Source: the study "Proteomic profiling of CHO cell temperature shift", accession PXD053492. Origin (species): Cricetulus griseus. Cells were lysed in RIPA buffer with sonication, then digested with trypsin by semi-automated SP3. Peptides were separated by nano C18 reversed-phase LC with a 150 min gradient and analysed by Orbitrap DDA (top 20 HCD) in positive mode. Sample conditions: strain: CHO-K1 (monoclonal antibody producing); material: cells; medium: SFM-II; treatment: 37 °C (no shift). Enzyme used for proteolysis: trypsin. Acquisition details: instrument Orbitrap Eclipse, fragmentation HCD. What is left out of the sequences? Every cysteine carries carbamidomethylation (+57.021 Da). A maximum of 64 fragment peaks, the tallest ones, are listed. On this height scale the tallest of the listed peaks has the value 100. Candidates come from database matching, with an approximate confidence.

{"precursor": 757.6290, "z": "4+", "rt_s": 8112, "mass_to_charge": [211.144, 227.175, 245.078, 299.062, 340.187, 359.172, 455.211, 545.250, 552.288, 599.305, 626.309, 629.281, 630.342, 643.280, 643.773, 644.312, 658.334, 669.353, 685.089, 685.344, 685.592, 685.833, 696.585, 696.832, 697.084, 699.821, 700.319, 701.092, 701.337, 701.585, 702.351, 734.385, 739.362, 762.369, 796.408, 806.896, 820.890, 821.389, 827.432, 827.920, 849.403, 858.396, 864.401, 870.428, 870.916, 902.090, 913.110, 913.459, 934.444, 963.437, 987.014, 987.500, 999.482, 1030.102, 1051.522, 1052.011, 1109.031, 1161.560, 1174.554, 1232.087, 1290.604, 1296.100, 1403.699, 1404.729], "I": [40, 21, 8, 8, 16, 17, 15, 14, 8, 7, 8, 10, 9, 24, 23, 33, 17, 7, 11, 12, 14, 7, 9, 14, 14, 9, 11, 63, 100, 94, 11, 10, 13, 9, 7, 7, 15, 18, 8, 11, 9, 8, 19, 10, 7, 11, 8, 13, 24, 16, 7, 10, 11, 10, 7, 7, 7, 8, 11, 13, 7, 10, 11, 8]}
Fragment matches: y6 762.369; y7 849.403; y8 963.437; y10 1161.560; y11 1290.604; y12 1403.699; y12²⁺ 702.351; y14²⁺ 827.432; y16²⁺ 913.459; y17²⁺ 987.014; y17³⁺ 658.334; y18²⁺ 1051.522; y19³⁺ 739.362; y21³⁺ 821.389; y22²⁺ 1296.100; y22³⁺ 864.401; y23³⁺ 902.090; y24³⁺ 934.444; y24⁴⁺ 701.092; b2 227.175; int(PLE) 340.187; int(PLED) 455.211; y24⁴⁺ M+1 701.337; y24⁴⁺ M+2 701.585
Candidates:
- IIPLEDMNEFTAHILEVVNSHMM(+15.99)LSK, 0.55
- IIPLEDMNEFTAHILEVVNSHM(+15.99)MLSK, 0.40
Localization is not certain.
Neutral mass: 3026.487 Da